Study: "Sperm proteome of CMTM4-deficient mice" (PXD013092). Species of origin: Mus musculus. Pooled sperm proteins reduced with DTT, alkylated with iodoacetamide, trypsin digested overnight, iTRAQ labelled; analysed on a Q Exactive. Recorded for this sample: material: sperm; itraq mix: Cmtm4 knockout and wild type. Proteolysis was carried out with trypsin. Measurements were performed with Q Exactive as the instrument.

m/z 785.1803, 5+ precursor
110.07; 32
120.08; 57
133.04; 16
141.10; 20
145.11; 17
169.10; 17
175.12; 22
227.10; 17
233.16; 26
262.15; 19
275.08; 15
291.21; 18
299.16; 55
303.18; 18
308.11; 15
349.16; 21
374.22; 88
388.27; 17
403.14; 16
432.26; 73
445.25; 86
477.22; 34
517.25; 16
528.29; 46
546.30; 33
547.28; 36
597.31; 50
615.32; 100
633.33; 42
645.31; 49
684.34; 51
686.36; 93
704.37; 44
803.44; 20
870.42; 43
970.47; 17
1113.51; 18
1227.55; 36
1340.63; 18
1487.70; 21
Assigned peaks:
m/z 615.32: b6-H2O
m/z 686.36: b7-H2O
m/z 374.22: b3
m/z 445.25: b4
m/z 432.26: y4
m/z 120.08: Imm-F
m/z 684.34: y6
m/z 645.31: int(PAPNHQ)
m/z 528.29: b5-H2O
m/z 704.37: b7
m/z 870.42: y7
m/z 633.33: b6
m/z 1227.55: y10
m/z 547.28: y5
m/z 477.22: int(PNHQ)
m/z 546.30: b5
m/z 110.07: Imm-H
m/z 175.12: y1
m/z 1487.70: y12
m/z 349.16: int(PNH)
m/z 803.44: b8
m/z 141.10: int(PA-CO)
m/z 262.15: y2
m/z 1113.51: y9
m/z 1340.63: y11
m/z 303.18: b2
m/z 169.10: int(PA)
m/z 145.11: intact tag
m/z 227.10: int(PE)
m/z 133.04: Imm-C(cam)
m/z 517.25: int(PAPNH)
m/z 403.14: int(C(+57.02)NQ)
m/z 275.08: int(C(+57.02)N)
m/z 308.11: int(FC(+57.02))
Proposed peptide: (+144.10)-SAAATSAVPAPNHQPEVFC(+57.02)NQIFINNEWHDAVSR
Reliability: 0.99
Other possibilities: none found
PTMs: an iTRAQ 4-plex tag on the N-terminus and carbamidomethylation on C19; Chemical formula: C169[13C]3H257N50[15N]O53S; Species: Mus musculus